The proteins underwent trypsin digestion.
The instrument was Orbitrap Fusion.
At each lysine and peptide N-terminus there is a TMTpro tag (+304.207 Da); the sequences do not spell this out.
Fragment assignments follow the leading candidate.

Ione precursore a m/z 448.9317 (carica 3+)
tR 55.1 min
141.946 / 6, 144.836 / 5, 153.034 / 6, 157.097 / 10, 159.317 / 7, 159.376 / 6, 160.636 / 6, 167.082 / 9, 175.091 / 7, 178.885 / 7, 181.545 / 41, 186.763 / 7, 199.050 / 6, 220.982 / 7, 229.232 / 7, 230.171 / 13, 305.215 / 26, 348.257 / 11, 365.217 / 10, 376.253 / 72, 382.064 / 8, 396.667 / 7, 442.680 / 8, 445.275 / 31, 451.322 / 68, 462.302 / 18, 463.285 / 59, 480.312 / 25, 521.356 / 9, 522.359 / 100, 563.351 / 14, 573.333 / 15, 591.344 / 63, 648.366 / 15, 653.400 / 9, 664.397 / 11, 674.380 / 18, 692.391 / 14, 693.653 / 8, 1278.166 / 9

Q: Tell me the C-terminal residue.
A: K (lysine).

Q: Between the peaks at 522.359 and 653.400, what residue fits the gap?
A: It works out to 131.041, which fits methionine (M) (residue mass 131.040).

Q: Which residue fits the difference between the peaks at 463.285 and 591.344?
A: Gap 128.059: glutamine (Q), residue mass 128.059.

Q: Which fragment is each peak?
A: 451.32 (y1+); 522.36 (y2+); 653.40 (y3+); 376.25 (b1+); 463.29 (b2+); 591.34 (b3+); 692.39 (b4+); 445.28 (b2-H2O+); 573.33 (b3-H2O+); 674.38 (b4-H2O+); 348.26 (a1+); 563.35 (a3+); 664.40 (a4+); 305.22 (whole tag)

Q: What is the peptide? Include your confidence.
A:
  ASQTMAK: 99%

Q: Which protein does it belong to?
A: NADH-ubiquinone oxidoreductase 75 kDa subunit, mitochondrial (Ndufs1, Q91VD9), residues 703 to 709.

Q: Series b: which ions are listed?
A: b1, b2, b3 and b4.